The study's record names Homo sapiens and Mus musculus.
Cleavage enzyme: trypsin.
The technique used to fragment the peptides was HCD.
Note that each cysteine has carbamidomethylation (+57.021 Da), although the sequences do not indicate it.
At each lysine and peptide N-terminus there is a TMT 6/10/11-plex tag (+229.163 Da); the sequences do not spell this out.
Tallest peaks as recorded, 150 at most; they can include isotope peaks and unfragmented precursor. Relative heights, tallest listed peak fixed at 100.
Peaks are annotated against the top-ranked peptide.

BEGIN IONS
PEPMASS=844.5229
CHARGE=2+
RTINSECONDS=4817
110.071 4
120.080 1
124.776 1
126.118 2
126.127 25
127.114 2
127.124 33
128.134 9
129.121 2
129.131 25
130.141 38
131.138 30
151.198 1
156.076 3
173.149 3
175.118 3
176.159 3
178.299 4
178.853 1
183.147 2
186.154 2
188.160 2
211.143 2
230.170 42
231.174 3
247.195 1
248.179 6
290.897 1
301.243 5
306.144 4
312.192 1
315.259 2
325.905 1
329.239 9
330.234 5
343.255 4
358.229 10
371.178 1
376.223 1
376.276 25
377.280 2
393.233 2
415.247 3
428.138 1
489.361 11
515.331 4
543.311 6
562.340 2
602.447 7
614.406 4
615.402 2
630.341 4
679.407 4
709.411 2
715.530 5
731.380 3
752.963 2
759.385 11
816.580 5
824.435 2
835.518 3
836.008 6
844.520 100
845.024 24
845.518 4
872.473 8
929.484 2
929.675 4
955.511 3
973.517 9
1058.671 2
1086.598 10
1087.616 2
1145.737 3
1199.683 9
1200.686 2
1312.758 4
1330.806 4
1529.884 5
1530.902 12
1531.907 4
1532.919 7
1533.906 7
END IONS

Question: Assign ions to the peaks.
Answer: prec^2 at 844.520, tag ion at 230.170, reporter ion at 130.141, reporter ion at 127.124, reporter ion at 131.138, reporter ion at 129.131, reporter ion at 126.127, y1 at 376.276, prec^2 13C at 845.024, y2 at 489.361, b5 at 759.385, b1 at 358.229, b8 at 1086.598, b7 at 973.517, reporter ion at 128.134, b9 at 1199.683, b6 at 872.473, y3 at 602.447, prec-NH3^2 at 836.008, b3 at 543.311, y5 at 816.580, a1 at 330.234, y4 at 715.530, b10 at 1312.758, prec^2 13C2 at 845.518, y6 at 929.675, b4 at 630.341, y10 at 1330.806, y8 at 1145.737, prec-H2O^2 at 835.518, b2 at 415.247, tag ion 13C at 231.174, b7-H2O at 955.511, y1 13C at 377.280, b9 13C at 1200.686, reporter ion at 126.118

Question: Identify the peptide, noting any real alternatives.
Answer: QGQSELTLLLK
Conf.: 99%

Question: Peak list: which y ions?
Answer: y1, y2, y3, y4, y5, y6, y8 and y10.

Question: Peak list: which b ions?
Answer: b1, b2, b3, b4, b5, b6, b7, b8, b9 and b10.

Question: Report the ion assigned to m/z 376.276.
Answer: Ion: y1. m/z: 376.276. Corresponds to the last residue (K), charge 1+.